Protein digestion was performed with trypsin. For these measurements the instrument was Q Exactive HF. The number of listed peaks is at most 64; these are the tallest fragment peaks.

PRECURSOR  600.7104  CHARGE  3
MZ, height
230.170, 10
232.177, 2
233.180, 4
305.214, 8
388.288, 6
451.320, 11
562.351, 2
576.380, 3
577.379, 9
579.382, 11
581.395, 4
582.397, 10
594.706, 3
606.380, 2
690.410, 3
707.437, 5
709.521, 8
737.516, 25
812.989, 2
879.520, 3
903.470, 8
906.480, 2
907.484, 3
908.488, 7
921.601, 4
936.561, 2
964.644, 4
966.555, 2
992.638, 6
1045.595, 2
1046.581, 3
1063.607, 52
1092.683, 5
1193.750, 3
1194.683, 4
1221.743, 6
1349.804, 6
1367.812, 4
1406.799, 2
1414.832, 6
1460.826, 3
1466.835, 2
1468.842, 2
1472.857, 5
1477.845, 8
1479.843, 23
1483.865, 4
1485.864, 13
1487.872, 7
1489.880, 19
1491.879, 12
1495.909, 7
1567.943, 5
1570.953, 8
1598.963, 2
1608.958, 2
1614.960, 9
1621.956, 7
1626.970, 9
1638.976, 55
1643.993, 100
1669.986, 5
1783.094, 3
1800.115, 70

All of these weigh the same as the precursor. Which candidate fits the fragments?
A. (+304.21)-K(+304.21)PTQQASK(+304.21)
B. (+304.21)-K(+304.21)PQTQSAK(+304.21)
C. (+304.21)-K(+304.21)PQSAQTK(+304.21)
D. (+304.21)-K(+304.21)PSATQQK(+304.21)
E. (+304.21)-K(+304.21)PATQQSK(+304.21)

Answer: D
Matched fragment ions of the b and y series: 5 for A, 5 for B, 5 for C, 11 for D and 5 for E.

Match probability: 99%
Fragment assignments: tag ion = 305.21 | y_1 = 451.32 | y_2-NH3 = 562.35 | y_2 = 579.38 | p-H2O+++ = 594.71 | y_3-NH3 = 690.41 | y_3 = 707.44 | a_1 = 709.52 | b_1 = 737.52 | y_5 = 879.52 | b_3 = 921.60 | a_4 = 964.64 | y_6 = 966.56 | b_4 = 992.64 | y_7-H2O = 1045.60 | y_7-NH3 = 1046.58 | y_7 = 1063.61 | a_6 = 1193.75 | b_6 = 1221.74 | b_7 = 1349.80 | p = 1800.12